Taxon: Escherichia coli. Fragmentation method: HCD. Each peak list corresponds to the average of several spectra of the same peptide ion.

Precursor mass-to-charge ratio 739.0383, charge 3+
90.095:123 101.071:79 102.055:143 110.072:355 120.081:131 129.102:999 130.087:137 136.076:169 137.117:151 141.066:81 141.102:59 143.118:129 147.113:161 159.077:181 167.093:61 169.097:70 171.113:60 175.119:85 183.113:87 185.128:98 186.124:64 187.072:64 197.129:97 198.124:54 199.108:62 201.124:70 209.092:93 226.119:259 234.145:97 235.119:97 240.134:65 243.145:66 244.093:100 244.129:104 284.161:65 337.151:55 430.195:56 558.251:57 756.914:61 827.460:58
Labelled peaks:
ion	m/z
y1 +K	147.11
y2 +S	234.15
b2 +DQ	244.09
y1-H2O	129.10
y1-NH3	130.09
immonium Q	101.07
immonium E	102.06
What it could be:
- DQAGIDK(+8)IM(ox)IDLDGTENKSK	60%